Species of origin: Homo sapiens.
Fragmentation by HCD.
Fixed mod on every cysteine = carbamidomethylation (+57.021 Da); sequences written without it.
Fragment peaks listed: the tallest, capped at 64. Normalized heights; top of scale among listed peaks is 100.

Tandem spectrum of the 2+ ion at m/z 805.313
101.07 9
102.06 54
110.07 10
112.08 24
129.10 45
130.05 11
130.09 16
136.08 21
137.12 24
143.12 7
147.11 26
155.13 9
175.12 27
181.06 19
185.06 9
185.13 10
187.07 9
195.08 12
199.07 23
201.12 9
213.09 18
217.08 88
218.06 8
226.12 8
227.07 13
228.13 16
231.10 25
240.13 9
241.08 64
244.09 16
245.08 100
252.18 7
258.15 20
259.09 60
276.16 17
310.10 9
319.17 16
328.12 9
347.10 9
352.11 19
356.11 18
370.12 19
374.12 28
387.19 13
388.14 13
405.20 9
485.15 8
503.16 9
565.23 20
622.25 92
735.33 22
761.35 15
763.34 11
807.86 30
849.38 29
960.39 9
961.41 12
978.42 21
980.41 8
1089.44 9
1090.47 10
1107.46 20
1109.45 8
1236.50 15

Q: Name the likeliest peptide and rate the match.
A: DEEEEENIGCEEK
How sure: 0.99

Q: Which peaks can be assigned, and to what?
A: y1 = 147.11, y2 = 276.16, y3 = 405.20, y4 = 565.23, y5 = 622.25, y6 = 735.33, y7 = 849.38, y8 = 978.42, y9 = 1107.46, y10 = 1236.50, b2 = 245.08, b3 = 374.12, b4 = 503.16, y1-H2O = 129.10, y1-NH3 = 130.09, y2-H2O = 258.15, y3-H2O = 387.19, y9-H2O = 1089.44, b2-H2O = 227.07, b3-H2O = 356.11, b4-H2O = 485.15, a2 = 217.08, internal-GC = 218.06, internal-NI = 228.13, internal-EE-CO = 231.10, internal-EE-H2O = 241.08, internal-EN = 244.09, internal-EE = 259.09, internal-GCE = 347.10, internal-EEE-H2O = 370.12, internal-EEE = 388.14, immonium E = 102.06

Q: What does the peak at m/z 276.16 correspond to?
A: m/z 276.16 is assigned as y2, that is, the last 2 residues (EK), charge 1+.

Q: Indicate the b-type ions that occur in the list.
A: b2, b3 and b4.

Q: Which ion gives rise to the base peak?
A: The peak at m/z 245.08 is assigned to b2, which represents the first 2 residues (DE), charge 1+.